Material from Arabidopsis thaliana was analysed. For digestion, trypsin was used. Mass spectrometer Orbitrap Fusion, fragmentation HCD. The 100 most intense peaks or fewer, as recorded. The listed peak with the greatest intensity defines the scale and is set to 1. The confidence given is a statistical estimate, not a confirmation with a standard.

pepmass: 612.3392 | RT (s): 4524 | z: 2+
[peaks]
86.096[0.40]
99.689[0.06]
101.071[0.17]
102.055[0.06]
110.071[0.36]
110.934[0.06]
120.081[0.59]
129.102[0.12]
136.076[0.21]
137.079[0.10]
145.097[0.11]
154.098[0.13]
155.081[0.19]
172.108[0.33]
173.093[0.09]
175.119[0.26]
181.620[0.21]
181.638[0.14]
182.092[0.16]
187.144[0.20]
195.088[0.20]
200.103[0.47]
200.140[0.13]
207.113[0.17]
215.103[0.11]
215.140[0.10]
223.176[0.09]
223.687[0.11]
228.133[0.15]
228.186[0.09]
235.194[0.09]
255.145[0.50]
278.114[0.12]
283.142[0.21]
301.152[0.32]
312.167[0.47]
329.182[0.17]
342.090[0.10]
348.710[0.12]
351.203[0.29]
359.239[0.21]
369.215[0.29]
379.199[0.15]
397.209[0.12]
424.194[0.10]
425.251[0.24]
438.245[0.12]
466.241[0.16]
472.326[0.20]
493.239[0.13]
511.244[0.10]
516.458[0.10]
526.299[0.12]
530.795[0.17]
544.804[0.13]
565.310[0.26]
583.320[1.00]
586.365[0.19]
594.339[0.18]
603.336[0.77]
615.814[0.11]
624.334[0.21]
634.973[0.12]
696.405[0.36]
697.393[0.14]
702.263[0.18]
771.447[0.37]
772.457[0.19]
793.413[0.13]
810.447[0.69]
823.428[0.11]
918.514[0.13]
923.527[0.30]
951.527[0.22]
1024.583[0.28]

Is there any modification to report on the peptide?
Negative.

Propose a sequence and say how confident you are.
QATINIGTIGHV
Est. probability: 0.99

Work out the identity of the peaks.
ion	m/z
imm L/I	86.096
a1	101.071
imm H	110.071
internal-AT-CO	145.097
internal-AT-H2O	155.081
a2	172.108
internal-AT	173.093
b2-H2O	182.092
internal-TI-CO	187.144
internal-GH	195.088
b2	200.103
internal-IN-CO	200.140
internal-TI	215.140
internal-IN	228.133
y2	255.145
b3-H2O	283.142
b3	301.152
y3	312.167
internal-TIN	329.182
b4-NH3	397.209
y4	425.251
y5	526.299
y6-H2O	565.310
y6	583.320
parent-H2O++	603.336
b6-NH3	624.334
y7	696.405
y8-NH3	793.413
y8	810.447
y9	923.527
b10-H2O	951.527
y10	1024.583

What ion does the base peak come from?
Peak at m/z 583.320, assigned y6: the last 6 residues (GTIGHV), charge 1+.